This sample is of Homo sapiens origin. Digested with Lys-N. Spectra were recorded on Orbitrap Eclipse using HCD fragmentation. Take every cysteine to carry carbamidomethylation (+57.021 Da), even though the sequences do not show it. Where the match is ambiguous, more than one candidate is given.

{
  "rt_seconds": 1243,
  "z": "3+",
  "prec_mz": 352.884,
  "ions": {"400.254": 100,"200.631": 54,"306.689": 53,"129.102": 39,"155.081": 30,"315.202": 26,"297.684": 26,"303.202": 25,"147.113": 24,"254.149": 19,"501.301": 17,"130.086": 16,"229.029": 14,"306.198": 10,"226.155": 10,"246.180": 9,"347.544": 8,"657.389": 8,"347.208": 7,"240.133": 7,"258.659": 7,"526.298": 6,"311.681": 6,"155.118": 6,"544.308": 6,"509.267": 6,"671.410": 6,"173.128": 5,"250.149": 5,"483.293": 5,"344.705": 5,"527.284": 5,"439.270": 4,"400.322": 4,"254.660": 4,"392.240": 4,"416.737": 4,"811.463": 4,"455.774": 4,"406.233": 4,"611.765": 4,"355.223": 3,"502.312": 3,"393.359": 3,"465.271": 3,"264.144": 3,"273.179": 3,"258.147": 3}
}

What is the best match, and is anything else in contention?
KEKASLPGVK
Confidence: secure

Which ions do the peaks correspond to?
129.102: y1-H2O
130.086: y1-NH3
147.113: y1
155.081: internal PG
200.631: y4 2+
240.133: b2-H2O
246.180: y2
254.149: internal PGV
258.147: b2
264.144: b5-NH3 2+
303.202: y3
347.208: p-NH3 3+
347.544: p-NH3 3+ 13C
400.254: y4
406.233: b8 2+
439.270: b4-H2O
455.774: b9 2+
526.298: b5-H2O
527.284: b5-NH3
544.308: b5
657.389: b6
671.410: y7
811.463: b8

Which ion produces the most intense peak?
At m/z 400.254: y4, corresponding to the last 4 residues (PGVK), charge 1+.